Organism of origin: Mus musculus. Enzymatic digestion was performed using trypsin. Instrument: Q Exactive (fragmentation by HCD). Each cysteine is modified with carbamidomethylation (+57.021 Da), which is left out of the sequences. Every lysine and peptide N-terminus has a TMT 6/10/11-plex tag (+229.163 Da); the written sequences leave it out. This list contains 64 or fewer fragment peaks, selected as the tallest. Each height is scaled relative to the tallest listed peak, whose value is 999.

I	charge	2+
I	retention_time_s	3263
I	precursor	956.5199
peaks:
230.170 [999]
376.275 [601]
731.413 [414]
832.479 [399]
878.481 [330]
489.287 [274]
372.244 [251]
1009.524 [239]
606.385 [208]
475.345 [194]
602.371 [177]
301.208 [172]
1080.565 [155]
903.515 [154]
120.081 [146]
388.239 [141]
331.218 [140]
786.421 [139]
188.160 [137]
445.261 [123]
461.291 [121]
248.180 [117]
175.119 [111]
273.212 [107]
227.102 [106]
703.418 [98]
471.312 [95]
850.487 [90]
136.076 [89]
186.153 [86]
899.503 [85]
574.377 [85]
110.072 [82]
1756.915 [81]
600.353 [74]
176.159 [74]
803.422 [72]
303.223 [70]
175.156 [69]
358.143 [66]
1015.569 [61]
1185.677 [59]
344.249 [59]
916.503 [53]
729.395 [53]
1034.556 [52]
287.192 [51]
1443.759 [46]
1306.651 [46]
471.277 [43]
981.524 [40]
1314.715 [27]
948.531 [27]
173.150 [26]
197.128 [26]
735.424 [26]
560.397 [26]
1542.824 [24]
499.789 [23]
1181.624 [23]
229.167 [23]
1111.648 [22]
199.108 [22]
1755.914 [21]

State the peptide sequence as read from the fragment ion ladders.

The uncharged mass of the precursor at m/z 956.5199 (2+) is 1911.025 Da.

For the y series, read from the C-terminus and start from water plus a proton (19.018):
y1 376.275: +357.257 = K(+229.16)
y2 475.345: +99.070 = V
y3 606.385: +131.040 = M
y4 735.424: +129.039 = E
y5 832.479: +97.055 = P
y6 903.515: +71.036 = A
y7 1034.556: +131.041 = M
y8 1181.624: +147.068 = F
Subtracting the last y ion from MH+: 730.41 = a gap, left open

b ladder, read from the N-terminal end, beginning with a proton (1.007):
b1 331.218: +330.211 = T with the terminal +229.16
b2 388.239: +57.021 = G
b3 489.287: +101.048 = T
b4 602.371: +113.084 = L/I
b5 731.413: +129.042 = E
b6 878.481: +147.068 = F
b7 1009.524: +131.043 = M
b8 1080.565: +71.041 = A
b10 1306.651: +226.086 = maybe E + P; order not shown
Gap between the last b ion and the whole peptide (MH+, less water): 587.37 = a gap, left open

Peptide match TGTLEFMAPEMVK; calc. mass 1911.025 Da. The ladders do not distinguish L from I.

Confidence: secure, 99%
Annotation: 376.28 y1; 475.35 y2; 606.39 y3; 735.42 y4; 832.48 y5; 903.52 y6; 1034.56 y7; 1181.62 y8; 331.22 b1; 388.24 b2; 489.29 b3; 602.37 b4; 731.41 b5; 878.48 b6; 1009.52 b7; 1080.57 b8; 1306.65 b10; 471.28 b3-H2O; 303.22 a1; 461.29 a3; 574.38 a4; 703.42 a5; 850.49 a6; 981.52 a7; 199.11 internal PE-CO; 227.10 internal PE; 358.14 internal PEM; 120.08 imm. F; 230.17 whole tag